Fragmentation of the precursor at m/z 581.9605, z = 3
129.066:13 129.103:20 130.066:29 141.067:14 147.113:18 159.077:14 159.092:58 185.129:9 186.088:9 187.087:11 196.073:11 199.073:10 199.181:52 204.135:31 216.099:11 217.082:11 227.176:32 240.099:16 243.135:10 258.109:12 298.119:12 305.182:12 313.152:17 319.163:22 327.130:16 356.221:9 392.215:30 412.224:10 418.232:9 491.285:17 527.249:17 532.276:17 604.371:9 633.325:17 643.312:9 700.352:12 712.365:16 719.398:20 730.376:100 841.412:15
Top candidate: LLEQSEWQPTNVDGK, very strong
Modifications: none | Calculated monoisotopic mass: 1742.8475 Da | Precursor mass error: +7.0 ppm | Backbone bonds with an ion: 10 of 14 | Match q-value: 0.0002 | Neutral mass: 1742.860 Da
Explained peaks: 730.376: y(7) | 159.092: immonium W | 199.181: a(2) | 227.176: b(2) | 204.135: y(2) | 319.163: y(3) | 129.103: y(1)-H2O | 147.113: y(1) | 527.249: PTNVD internal | 633.325: y(6) | 313.152: PTN internal | 532.276: y(5) | 712.365: y(7)-H2O | 240.099: EQ-H2O internal | 841.412: y(8)-NH3 | 700.352: b(6) | 258.109: EQ internal | 216.099: QS internal | 217.082: SE internal | 199.073: SE-H2O internal | 412.224: PTNV internal | 243.135: LE internal | 356.221: b(3) | 418.232: y(4)

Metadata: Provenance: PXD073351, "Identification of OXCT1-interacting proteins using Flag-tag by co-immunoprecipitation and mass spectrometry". Source organism: Homo sapiens. Sample details: strain: Huh7; material: cells; extract: Flag immunoprecipitate, in-gel trypsin digest. Digestion enzyme: trypsin. These are HCD spectra acquired on Q Exactive HF-X.